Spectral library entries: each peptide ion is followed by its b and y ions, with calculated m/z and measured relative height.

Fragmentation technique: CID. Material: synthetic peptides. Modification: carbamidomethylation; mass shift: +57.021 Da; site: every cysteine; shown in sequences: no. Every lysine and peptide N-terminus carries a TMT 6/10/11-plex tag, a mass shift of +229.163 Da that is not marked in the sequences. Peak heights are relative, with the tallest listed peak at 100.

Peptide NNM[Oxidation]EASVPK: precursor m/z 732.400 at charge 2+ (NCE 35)
473.328	100 = y2
991.472	33 = b7
892.403	12 = b6
376.276	8 = y1
572.397	8 = y3
659.429	8 = y4
344.213	4 = b1
458.256	4 = b2
805.371	4 = b5
859.509	4 = y6

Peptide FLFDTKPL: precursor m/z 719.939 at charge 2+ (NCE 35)
605.865	100 = b6++
752.418	57 = b4
687.460	53 = y4
949.556	17 = y6
490.323	14 = b2
377.239	13 = b1
1062.640	12 = y7
802.487	10 = y5
637.391	8 = b3
654.392	7 = b7++
586.413	4 = y3
1210.724	4 = b6
853.466	3 = b5
229.155	1 = y2

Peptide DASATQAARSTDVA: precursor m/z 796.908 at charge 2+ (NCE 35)
702.849	100 = b12++
752.384	48 = b13++
1248.618	9 = y13
345.197	5 = b1
551.296	4 = b9++
874.447	4 = b7
1177.581	4 = y12
503.266	3 = b3
645.336	3 = b11++
675.351	3 = b5
719.368	3 = y7
945.484	3 = b8
1019.512	3 = y10
416.234	2 = b2
574.303	2 = b4
594.812	2 = b10++
648.331	2 = y6
803.410	2 = b6
1090.549	2 = y11
918.464	1 = y9

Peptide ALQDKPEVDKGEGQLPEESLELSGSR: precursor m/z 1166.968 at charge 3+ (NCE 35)
1023.039	100 = y17++
1421.764	96 = y22++
1454.826	50 = b9
657.377	40 = b4
1203.585	35 = y11
999.577	25 = b12++
727.916	19 = b9++
1014.635	19 = b5
1148.659	19 = b15++
1490.808	18 = b21++
1501.749	18 = y14
1092.117	15 = b14++
977.490	12 = y9
1130.087	11 = y19++
1326.228	11 = b18++
848.447	10 = y8
1261.707	9 = b17++
1662.893	9 = b25++
519.289	8 = y5
906.545	8 = b10++
1316.669	8 = y12
1687.813	8 = y16
658.838	7 = y12++
1243.135	7 = y21++
1080.553	6 = y18++
1479.277	6 = y23++
1547.350	6 = b22++
1028.088	5 = b13++
1240.730	5 = b7
1339.799	5 = b8
1599.848	5 = y25++
542.350	4 = b3
620.869	4 = b7++
935.056	4 = b11++
1194.608	4 = y20++
406.204	2 = y4
414.291	2 = b2
507.821	2 = b5++
648.331	2 = y6
1426.286	2 = b20++
1543.306	2 = y24++
1590.866	2 = b23++
1630.792	2 = y15
670.403	1 = b8++
1369.744	1 = b19++
1444.728	1 = y13

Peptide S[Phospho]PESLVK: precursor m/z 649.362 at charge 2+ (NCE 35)
901.556	100 = y6
397.169	49 = b1
376.276	18 = y1
675.460	17 = y4
623.264	13 = b3
475.344	11 = y2
922.448	9 = b6
588.428	8 = y3
804.503	1 = y5

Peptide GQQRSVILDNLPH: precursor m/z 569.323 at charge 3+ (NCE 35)
727.420	100 = b11++
670.878	79 = b10++
613.856	46 = b9++
253.130	12 = y2
499.801	5 = b7++
775.946	5 = b12++
480.257	4 = y4
556.343	4 = b8++
708.367	2 = y6
350.209	1 = b4++
443.259	1 = b6++

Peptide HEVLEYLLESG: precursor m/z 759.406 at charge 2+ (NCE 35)
678.374	100 = b9++
557.311	62 = b7++
721.890	49 = b10++
613.853	44 = b8++
500.769	41 = b6++
1113.614	26 = b7
1000.530	17 = b6
837.467	15 = b5
1226.698	13 = b8
708.424	7 = b4
595.340	6 = b3
419.237	5 = b5++
681.345	5 = y6
405.198	2 = y4
518.282	2 = y5
292.114	1 = y3
496.272	1 = b2
810.388	1 = y7
923.472	1 = y8

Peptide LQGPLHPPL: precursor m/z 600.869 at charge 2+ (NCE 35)
875.530	100 = b6
326.207	69 = y3
229.155	17 = y2
438.269	16 = b6++
486.795	9 = b7++
738.471	9 = b5
535.321	3 = b8++
471.313	2 = b2
528.334	2 = b3
343.254	1 = b1
463.266	1 = y4

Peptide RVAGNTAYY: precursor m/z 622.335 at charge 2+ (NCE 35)
531.798	100 = b8++
450.267	49 = b7++
899.526	35 = b7
414.748	16 = b6++
345.145	12 = y2
1062.589	7 = b8
364.224	4 = b5++
727.441	3 = b5
828.489	3 = b6
386.271	2 = b1
556.377	2 = b3

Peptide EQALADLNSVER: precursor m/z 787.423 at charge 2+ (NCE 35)
717.389	100 = y6
857.457	92 = b6
671.393	21 = b4
558.308	19 = b3
903.453	17 = y8
487.271	15 = b2
742.430	15 = b5
1016.537	14 = y9
359.213	13 = b1
1087.574	13 = y10
1399.727	13 = b11
1215.633	12 = y11
832.416	9 = y7
970.541	8 = b7
1084.584	7 = b8
604.305	5 = y5
1171.616	4 = b9
490.262	3 = y4
1270.684	3 = b10
403.230	1 = y3
544.291	1 = y10++